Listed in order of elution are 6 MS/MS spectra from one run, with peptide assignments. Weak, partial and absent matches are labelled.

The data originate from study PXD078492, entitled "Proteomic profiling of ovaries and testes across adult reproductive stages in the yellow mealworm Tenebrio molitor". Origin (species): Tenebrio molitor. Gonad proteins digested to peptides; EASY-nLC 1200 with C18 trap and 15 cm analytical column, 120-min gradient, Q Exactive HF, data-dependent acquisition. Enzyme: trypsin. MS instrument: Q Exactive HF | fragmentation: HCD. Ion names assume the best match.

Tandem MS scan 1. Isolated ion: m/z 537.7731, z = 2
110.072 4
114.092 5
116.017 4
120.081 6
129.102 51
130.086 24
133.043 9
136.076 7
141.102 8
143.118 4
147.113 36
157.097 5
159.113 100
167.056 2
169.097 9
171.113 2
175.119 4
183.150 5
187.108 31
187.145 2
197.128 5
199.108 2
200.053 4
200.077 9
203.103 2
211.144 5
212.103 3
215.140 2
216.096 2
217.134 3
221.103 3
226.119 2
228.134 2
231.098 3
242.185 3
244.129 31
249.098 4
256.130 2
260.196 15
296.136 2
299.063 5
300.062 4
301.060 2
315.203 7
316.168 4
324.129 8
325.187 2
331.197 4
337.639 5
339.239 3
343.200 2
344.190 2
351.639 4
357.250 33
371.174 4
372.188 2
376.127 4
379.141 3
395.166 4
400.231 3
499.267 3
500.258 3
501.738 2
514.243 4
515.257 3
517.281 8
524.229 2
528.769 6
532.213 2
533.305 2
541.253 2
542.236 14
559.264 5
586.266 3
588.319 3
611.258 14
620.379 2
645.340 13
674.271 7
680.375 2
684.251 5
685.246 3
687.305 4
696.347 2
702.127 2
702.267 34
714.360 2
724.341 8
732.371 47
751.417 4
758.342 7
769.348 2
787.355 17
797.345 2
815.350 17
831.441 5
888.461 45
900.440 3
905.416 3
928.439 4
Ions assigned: [(110.072, "H immonium"), (120.081, "F immonium"), (129.102, "y1-H2O"), (130.086, "y1-NH3"), (133.043, "C(cam) immonium"), (147.113, "y1"), (242.185, "y2-H2O"), (260.196, "y2"), (296.136, "a2"), (324.129, "b2"), (351.639, "b5²⁺"), (379.141, "int(AFC(cam))"), (395.166, "b3"), (514.243, "a4"), (524.229, "b4-H2O"), (528.769, "p-H2O²⁺"), (533.305, "y4"), (542.236, "b4"), (674.271, "a5"), (680.375, "y5"), (684.251, "b5-H2O"), (702.267, "b5"), (751.417, "y6"), (787.355, "a6"), (797.345, "b6-H2O"), (815.350, "b6"), (888.461, "y7"), (900.440, "a7"), (928.439, "b7")]
What it could be: {"(cam)-EHAFC(cam)ILK": "toss-up", "EH(cam)AFC(cam)ILK": "long shot", "E(cam)HAFC(cam)ILK": "long shot"}
The fragments leave the site open.

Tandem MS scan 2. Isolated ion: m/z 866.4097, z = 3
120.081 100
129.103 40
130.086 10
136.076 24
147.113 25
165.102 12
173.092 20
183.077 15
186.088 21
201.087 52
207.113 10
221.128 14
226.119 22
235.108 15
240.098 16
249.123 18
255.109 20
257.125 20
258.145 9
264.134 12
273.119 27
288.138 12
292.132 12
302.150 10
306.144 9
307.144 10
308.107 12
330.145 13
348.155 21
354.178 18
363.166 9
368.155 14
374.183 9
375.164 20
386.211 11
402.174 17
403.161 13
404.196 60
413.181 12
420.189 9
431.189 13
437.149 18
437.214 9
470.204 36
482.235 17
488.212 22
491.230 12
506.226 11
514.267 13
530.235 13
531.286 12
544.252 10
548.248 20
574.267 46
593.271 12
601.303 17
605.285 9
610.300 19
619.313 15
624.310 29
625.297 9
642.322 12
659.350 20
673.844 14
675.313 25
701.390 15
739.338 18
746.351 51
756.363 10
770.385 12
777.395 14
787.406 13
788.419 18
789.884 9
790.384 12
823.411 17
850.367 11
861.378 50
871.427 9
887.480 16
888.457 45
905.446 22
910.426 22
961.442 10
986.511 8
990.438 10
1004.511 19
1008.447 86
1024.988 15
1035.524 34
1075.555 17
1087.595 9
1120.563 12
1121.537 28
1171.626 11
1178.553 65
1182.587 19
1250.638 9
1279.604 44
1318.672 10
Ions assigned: [(120.081, "F immonium"), (129.103, "y1-H2O"), (130.086, "y1-NH3"), (147.113, "y1"), (186.088, "b2"), (255.109, "b3-H2O"), (258.145, "y2-NH3"), (273.119, "b3"), (354.178, "int(QPQ)"), (363.166, "int(SFQ)"), (386.211, "y3-NH3"), (402.174, "b4-H2O"), (403.161, "b4-NH3"), (420.189, "b4"), (482.235, "int(QPQQ)"), (514.267, "y4-NH3"), (530.235, "b5-H2O"), (531.286, "y4"), (548.248, "b5"), (642.322, "y5-NH3"), (659.350, "y5"), (739.338, "int(PQQQQE)"), (770.385, "y6-NH3"), (787.406, "y6"), (871.427, "y7-NH3"), (888.457, "y7"), (1024.988, "y16²⁺"), (1035.524, "y8"), (1182.587, "y9")]
What it could be: {"ANSFQPQQQQEQFFTQQQQQK as its M+1 isotope": "very likely"}
Elemental formula: C112H166N34O38
Calculated mass: 2595.2102 Da
Taxon: Tenebrio molitor
Order not fixed by the main ion series: A1-N2, P6-Q12

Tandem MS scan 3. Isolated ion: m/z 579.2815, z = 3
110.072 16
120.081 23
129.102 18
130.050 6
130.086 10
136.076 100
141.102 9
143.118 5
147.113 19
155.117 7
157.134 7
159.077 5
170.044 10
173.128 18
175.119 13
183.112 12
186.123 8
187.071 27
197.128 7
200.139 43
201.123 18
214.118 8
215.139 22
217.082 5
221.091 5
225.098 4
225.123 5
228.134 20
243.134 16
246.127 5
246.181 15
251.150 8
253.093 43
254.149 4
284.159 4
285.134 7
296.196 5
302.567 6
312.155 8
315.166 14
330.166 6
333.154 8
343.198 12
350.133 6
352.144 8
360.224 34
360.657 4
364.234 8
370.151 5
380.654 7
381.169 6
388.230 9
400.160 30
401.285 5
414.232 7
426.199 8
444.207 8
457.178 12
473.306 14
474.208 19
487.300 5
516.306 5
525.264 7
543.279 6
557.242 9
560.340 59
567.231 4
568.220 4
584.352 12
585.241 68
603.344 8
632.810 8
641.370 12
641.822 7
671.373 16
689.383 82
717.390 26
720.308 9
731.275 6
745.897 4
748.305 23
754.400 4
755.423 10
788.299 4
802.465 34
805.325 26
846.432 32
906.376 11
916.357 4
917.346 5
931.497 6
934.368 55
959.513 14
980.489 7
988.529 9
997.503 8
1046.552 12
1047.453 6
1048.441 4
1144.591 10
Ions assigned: [(129.102, "y1-H2O"), (130.086, "y1-NH3"), (147.113, "y1"), (186.123, "b2"), (200.139, "y2-H2O"), (201.123, "y2-NH3"), (671.373, "y6-H2O"), (689.383, "y6"), (802.465, "y7"), (906.376, "a7"), (916.357, "b7-H2O"), (917.346, "b7-NH3"), (934.368, "b7"), (1047.453, "b8")]
What it could be: {"KGQDD(cam)M(ox)WITLEQAK": "long shot", "KGQD(cam)DM(ox)WITLEQAK": "long shot", "(cam)-KGQDDM(ox)WITLEQAK": "long shot"}
The fragments leave the site open.

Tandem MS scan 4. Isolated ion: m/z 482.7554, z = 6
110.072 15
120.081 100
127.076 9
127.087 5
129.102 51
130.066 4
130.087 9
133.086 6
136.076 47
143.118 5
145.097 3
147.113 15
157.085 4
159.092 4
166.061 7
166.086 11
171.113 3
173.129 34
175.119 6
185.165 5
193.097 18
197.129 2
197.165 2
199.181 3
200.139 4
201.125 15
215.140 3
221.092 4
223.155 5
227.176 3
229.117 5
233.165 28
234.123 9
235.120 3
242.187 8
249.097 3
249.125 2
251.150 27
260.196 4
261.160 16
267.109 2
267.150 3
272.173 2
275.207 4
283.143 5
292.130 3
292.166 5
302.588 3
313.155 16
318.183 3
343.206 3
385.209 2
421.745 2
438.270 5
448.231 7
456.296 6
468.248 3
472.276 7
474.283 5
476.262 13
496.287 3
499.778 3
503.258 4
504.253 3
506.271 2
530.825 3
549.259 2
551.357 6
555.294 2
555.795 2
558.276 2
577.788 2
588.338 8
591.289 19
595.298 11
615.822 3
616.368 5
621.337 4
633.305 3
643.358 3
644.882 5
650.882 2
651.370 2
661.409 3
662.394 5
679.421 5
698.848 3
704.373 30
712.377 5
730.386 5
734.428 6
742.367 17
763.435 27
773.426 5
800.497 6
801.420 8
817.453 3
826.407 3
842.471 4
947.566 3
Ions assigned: [(110.072, "H immonium"), (120.081, "F immonium"), (129.102, "y1-H2O"), (130.087, "y1-NH3"), (136.076, "Y immonium"), (147.113, "y1"), (223.155, "a2"), (251.150, "b2"), (275.207, "y2"), (421.745, "y6²⁺"), (438.270, "y3"), (506.271, "b5"), (551.357, "y4"), (662.394, "y5-NH3"), (679.421, "y5"), (730.386, "b7-H2O"), (801.420, "b14-NH3²⁺"), (842.471, "y6")]
What it could be: {"LHPSALEHFETSLRDPAFYQLYKK as its M+1 isotope": "very likely"}
Elemental formula: C135H200N34O37
Calculated mass: 2889.4814 Da
Order not fixed by the main ion series: L1-H2, P3-A5, L6-F18

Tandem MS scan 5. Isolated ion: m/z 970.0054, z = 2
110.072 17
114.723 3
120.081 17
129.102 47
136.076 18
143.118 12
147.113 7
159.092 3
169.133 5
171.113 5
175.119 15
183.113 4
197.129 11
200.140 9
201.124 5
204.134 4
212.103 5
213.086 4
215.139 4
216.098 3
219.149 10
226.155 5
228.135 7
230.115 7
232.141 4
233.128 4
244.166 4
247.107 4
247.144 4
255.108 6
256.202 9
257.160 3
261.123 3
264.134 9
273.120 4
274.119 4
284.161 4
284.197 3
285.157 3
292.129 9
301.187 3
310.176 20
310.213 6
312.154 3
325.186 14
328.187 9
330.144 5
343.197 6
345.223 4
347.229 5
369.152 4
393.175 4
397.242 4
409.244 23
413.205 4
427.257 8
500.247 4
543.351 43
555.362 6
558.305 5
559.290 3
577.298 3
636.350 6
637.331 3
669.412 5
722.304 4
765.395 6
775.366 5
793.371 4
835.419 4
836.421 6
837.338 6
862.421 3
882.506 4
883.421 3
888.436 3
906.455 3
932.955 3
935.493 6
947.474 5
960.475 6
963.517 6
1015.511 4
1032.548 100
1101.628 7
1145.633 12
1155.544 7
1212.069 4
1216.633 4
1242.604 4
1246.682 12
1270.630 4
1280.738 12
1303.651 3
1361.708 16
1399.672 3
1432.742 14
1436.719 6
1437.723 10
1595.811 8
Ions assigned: [(136.076, "Y immonium"), (175.119, "y1"), (197.129, "b2-H2O"), (215.139, "b2"), (257.160, "y2-NH3"), (325.186, "b3-H2O"), (343.197, "b3"), (345.223, "y3"), (393.175, "int(TQY)"), (559.290, "b5-H2O"), (577.298, "b5"), (636.350, "y5"), (765.395, "y6"), (775.366, "b7-H2O"), (793.371, "b7"), (888.436, "b8-H2O"), (906.455, "b8"), (935.493, "y8"), (1015.511, "y9-NH3"), (1032.548, "y9"), (1145.633, "y10"), (1246.682, "y11"), (1361.708, "y12"), (1432.742, "y13"), (1595.811, "y14")]
What it could be: {"LTQYADTLPGLEQYAVR as its M+1 isotope": "near certain"}
Elemental formula: C87H136N22O28
Calculated mass: 1936.9894 Da
Taxon: Tenebrio molitor
Order not fixed by the main ion series: L1-T2, G10-L11, Q13-Y14, A15-V16

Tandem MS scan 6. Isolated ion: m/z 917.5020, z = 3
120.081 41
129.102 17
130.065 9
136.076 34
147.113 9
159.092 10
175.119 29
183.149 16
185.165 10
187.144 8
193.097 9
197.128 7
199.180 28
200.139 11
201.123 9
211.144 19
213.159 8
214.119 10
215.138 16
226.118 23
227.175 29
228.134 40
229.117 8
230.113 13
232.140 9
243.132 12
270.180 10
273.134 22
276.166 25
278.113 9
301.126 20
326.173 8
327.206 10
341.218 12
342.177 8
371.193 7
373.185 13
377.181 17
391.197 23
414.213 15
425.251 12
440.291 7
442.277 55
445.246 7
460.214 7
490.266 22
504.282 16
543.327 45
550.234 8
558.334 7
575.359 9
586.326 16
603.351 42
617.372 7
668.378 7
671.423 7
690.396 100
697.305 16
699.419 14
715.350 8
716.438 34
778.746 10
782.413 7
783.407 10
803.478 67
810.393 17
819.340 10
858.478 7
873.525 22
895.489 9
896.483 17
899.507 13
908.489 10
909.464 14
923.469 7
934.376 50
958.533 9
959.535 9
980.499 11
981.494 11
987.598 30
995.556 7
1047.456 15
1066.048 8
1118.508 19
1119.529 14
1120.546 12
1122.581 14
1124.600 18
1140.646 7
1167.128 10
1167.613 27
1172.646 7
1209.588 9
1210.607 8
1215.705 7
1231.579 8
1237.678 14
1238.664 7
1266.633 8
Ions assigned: [(120.081, "F immonium"), (136.076, "Y immonium"), (175.119, "y1"), (199.180, "a2"), (227.175, "b2"), (232.140, "y2"), (327.206, "int(IVN)"), (373.185, "int(PQF)"), (377.181, "int(VNY)"), (391.197, "int(NYI)"), (425.251, "y4-NH3"), (440.291, "b4"), (442.277, "y4"), (490.266, "int(IVNY)"), (543.327, "y5"), (575.359, "a5"), (586.326, "b5-NH3"), (603.351, "b5"), (690.396, "y6"), (699.419, "b6-NH3"), (716.438, "b6"), (803.478, "y7"), (987.598, "y9"), (1215.705, "y11")]
What it could be: {"LIVNYIPQFSTEEDLALIFTPIGR as its M+1 isotope": "near certain"}
Elemental formula: C129H201N29O37
Calculated mass: 2748.4738 Da
Taxon: Tenebrio molitor
Order not fixed by the main ion series: V3-N4, P7-E13, D14-L15, A16-L17, P21-I22